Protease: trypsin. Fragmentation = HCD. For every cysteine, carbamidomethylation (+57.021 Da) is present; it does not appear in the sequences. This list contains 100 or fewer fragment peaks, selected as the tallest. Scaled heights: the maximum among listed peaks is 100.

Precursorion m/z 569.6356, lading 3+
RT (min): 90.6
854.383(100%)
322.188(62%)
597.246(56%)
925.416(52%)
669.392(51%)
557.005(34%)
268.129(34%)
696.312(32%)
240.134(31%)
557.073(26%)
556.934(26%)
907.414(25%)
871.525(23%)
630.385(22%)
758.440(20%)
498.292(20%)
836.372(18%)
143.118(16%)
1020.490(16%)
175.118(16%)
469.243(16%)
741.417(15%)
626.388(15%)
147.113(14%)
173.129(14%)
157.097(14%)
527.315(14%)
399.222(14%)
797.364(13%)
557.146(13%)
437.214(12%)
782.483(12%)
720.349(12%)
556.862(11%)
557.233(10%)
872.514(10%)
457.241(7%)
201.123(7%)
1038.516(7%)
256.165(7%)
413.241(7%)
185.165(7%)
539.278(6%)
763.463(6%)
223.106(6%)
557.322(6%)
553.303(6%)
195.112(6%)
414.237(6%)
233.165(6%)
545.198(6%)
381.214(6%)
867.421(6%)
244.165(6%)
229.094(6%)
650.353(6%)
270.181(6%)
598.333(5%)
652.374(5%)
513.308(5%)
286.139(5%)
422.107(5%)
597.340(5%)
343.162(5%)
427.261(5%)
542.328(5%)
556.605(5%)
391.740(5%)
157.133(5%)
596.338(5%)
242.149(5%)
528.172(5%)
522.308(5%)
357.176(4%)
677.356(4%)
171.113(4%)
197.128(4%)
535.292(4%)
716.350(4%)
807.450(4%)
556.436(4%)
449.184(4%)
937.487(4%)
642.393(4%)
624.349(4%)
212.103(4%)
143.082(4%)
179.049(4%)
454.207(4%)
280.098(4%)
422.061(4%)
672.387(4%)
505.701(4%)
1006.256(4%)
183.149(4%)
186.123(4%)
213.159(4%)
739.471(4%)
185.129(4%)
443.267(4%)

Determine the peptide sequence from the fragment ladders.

The precursor sits at m/z 569.6356 with charge 3+, so the neutral mass is 1705.885 Da.

Reading the y ions from the C-terminus, with water plus a proton (19.018) as the start:
y1 175.118: +156.100 = R
y2 322.188: +147.070 = F
y3 437.214: +115.026 = D
y4 597.246: +160.032 = C(+57.02)
y5 696.312: +99.066 = V
y6 797.364: +101.052 = T
y7 854.383: +57.019 = G
y8 925.416: +71.033 = A
y9 1038.516: +113.100 = L/I
The whole peptide (MH+) lies 668.38 above the last y ion, matching a gap (residues unknown)

The b-ion series, read from the N-terminus, with a start of 1.007 (one proton):
b? 457.241: +456.234 = a gap (residues unknown)
b? 669.392: +212.151 = possibly L/I + V (order not shown)
b? 782.483: +113.091 = L/I

From these steps alone: [456.234 Da][212.151 Da]LAGTVCDFR. L stands for leucine or isoleucine, which have the same mass.

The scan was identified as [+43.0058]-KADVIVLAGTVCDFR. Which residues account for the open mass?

456.234: [+43.0058]-KADV, 456.233 by calculation
212.151: IV, 212.152 by calculation
Whole peptide: calculated 1705.882 Da, measured 1705.885.

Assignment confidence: 0.99
Ion assignments: 854.383 y7; 322.188 y2; 597.246 y4; 925.416 y8; 669.392 b6; 696.312 y5; 907.414 y8-H2O; 836.372 y7-H2O; 1020.490 y9-H2O; 175.118 y1; 173.129 internal TV-CO; 399.222 internal ADVI; 797.364 y6; 437.214 y3; 782.483 b7; 457.241 b4; 201.123 internal TV; 1038.516 y9; 185.165 internal VI-CO; 553.303 b5-NH3; 652.374 b6-NH3; 286.139 internal ADV; 427.261 b8 2+; 391.740 b7 2+; 157.133 internal LA-CO; 242.149 internal LAG; 454.207 y8-H2O 2+; 213.159 internal VI; 185.129 internal LA